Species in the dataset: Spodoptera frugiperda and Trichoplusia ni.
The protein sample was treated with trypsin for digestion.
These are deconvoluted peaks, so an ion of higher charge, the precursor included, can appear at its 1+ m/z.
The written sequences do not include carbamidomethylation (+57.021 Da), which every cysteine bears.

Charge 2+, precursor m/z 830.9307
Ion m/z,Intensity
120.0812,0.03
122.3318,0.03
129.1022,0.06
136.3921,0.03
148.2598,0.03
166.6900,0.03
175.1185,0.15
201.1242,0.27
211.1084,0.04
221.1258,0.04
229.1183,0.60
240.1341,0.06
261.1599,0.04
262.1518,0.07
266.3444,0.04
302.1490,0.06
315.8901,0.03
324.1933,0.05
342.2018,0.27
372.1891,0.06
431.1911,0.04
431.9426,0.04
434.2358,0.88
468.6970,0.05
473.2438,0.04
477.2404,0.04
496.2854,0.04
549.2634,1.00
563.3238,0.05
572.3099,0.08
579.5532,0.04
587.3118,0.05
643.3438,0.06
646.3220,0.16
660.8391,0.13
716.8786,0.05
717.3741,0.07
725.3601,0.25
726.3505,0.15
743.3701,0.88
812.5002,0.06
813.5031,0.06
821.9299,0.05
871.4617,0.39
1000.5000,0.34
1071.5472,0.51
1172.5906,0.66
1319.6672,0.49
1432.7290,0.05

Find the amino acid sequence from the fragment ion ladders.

The precursor m/z of 830.9307 at charge 2+ translates to a neutral mass of 1659.847 Da.

From the C-terminus, the y series, with water plus one proton (19.018) as its origin:
y1 175.1185: +156.1007 = R
y(n) 434.2358: +259.1173 = a gap, perhaps C(+57.02) + V, or K + M, or M + Q
y(n) 549.2634: +115.0276 = a mass that would fit D
y(n) 646.3220: +97.0586 = P
y(n) 743.3701: +97.0481 = P
y(n) 871.4617: +128.0916 = K
y(n) 1000.5000: +129.0383 = E
y(n) 1071.5472: +71.0472 = A
y(n) 1172.5906: +101.0434 = T
y(n) 1319.6672: +147.0766 = F
Difference between MH+ and the last y ion: 341.19 = an unread stretch

b ladder, starting at 1.007 for a proton, read from the N-terminus:
b2 229.1183: +228.1110 = a gap, perhaps D + L/I, or E + V, or M + P
b3 342.2018: +113.0835 = L/I

Together the steps give {228.1110}LFTAEKPP{115.0276}{259.1173}R, with each open stretch written as its mass. Mass does not tell L from I, so L stands for either.

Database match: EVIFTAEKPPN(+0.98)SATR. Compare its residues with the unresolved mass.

Gap 228.1110 -> EV (228.111)
Gap 115.0276 -> N(+0.98) (115.027)
Gap 259.1173 -> SAT (259.117)
The peptide's calculated mass is 1659.847 Da.

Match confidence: 99%
What each peak is: {"175.1185": "y1 +R", "434.2358": "y4 +SAT", "549.2634": "y5 +N(+0.98)", "646.3220": "y6 +P", "743.3701": "y7 +P", "372.1891": "y7^2", "871.4617": "y8 +K", "1000.5000": "y9 +E", "1071.5472": "y10 +A", "1172.5906": "y11 +T", "1319.6672": "y12 +F", "1432.7290": "y13 +I", "716.8786": "y13^2", "229.1183": "b2 +EV", "342.2018": "b3 +I", "725.3601": "y7-H2O", "726.3505": "y7-NH3", "211.1084": "b2-H2O", "324.1933": "b3-H2O", "572.3099": "b5-H2O", "643.3438": "b6-H2O", "201.1242": "a2", "821.9299": "p-H2O^2", "261.1599": "int. IF", "120.0812": "immonium F", "717.3741": "y13^2 iso1"}